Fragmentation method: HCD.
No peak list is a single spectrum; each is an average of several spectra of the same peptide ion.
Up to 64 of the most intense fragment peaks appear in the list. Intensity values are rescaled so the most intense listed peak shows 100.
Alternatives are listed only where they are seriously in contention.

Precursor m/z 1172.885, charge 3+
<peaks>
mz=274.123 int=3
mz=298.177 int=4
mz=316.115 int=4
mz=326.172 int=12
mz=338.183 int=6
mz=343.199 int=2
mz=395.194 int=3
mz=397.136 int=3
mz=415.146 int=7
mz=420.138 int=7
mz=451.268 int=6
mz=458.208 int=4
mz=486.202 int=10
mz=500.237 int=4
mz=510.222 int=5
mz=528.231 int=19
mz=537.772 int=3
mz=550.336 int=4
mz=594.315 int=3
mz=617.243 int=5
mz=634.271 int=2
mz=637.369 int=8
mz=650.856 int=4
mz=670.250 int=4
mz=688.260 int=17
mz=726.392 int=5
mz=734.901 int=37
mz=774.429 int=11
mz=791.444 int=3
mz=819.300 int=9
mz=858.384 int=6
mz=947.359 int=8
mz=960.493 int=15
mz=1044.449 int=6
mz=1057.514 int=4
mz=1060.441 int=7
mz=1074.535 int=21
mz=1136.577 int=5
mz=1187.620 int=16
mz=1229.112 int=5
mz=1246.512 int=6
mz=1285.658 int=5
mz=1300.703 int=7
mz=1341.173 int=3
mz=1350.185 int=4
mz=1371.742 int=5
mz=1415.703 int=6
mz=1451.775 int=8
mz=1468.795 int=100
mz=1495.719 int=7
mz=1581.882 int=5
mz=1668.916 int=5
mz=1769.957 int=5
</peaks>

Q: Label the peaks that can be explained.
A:
internal LC(+57.02)	274.123
internal SIP	298.177
internal DAE	316.115
internal PDL	326.172
y2	338.183
b4-H2O	397.136
b4	415.146
internal C(+57.02)MQ	420.138
y3	451.268
internal PDLC(+57.02)	486.202
a5	500.237
b5-H2O	510.222
b5	528.231
y9++	537.772
y4	550.336
y10++	594.315
internal PDLC(+57.02)M	617.243
y5	637.369
y11++	650.856
b6-H2O	670.250
b6	688.260
y13-NH3++	726.392
y13++	734.901
y6	774.429
y14++	791.444
b7	819.300
b8	947.359
y8	960.493
y9-NH3	1057.514
b9	1060.441
y9	1074.535
y10	1187.620
y22++	1229.112
b11	1246.512
y23++	1285.658
y11	1300.703
y24-NH3++	1341.173
y12	1371.742
y13-NH3	1451.775
y13	1468.795
y14	1581.882
y15	1668.916
y16	1769.957

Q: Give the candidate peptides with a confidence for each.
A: SDPDLC(+57.02)MQLDAWDAETSIPALLNGEHSVLYR, very high, 99%